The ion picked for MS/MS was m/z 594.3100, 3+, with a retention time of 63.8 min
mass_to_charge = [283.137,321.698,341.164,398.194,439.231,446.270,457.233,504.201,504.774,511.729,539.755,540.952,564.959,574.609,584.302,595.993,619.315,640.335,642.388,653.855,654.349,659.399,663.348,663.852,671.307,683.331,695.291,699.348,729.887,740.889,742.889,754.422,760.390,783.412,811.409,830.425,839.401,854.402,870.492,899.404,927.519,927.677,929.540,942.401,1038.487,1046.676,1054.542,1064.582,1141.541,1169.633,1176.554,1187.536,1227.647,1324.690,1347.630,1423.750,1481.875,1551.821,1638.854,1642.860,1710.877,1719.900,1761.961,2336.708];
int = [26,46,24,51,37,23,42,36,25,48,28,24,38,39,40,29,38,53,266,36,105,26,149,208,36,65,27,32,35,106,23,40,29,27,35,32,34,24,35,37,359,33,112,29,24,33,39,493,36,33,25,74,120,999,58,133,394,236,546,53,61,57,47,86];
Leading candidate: AASAGVPYHGEVPVSLAR - 99%
Formula: C79H125N23O24
Monoisotopic mass: 1779.9268 Da
Precursor mass error: -10.4 ppm
Protein match: Spectrin beta chain, non-erythrocytic 2 (SPTBN2, O15020)
Taxon: Homo sapiens
Observed mass: 1779.908 Da
Residues the ladder does not order: E11-V12, P13-V14, S15-R18
Fragment ions:
1324.690  y12+
1638.854  y16+
1064.582  y10+
927.519  y9+
642.388  y6+
1551.821  y15+
1423.750  y13+
1227.647  y11+
740.889  y14++
654.349  y12-NH3++
511.729  b11-H2O++
321.698  y6++
457.233  b6+
439.231  b6-H2O+
653.855  y12-H2O++
811.409  y16-NH3++
870.492  y8+
699.348  b8-H2O+
283.137  b4-H2O+
854.402  b9+
446.270  y4+

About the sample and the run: Taxonomy: Homo sapiens. Sample details: material: esophageal biopsy. Enzymatic digestion was performed using trypsin. The instrument in this experiment was timsTOF Pro 2.